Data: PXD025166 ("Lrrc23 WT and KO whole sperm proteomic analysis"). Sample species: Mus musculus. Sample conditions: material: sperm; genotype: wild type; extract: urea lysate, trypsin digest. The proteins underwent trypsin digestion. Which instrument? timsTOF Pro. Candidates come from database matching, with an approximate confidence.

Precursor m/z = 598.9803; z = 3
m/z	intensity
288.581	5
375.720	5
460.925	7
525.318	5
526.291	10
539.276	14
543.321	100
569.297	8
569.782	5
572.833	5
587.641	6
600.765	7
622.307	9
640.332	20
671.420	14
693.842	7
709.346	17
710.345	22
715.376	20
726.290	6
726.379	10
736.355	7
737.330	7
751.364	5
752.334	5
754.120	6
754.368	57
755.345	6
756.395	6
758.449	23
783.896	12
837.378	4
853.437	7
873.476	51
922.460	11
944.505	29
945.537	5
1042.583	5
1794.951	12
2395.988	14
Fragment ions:
mz,ion
671.420,y5
758.449,y6 +S
873.476,y7 +D
543.321,y9++ +LV
Possible identities:
- (cam)-QHQMQLVDSIVRQR 0.15
- QH(cam)QMQLVDSIVRQR 0.10
- QHQM(cam)QLVDSIVRQR 0.10
- none of these 0.65
Same sequence; the site is what is uncertain.
Precursor neutral mass: 1793.919 Da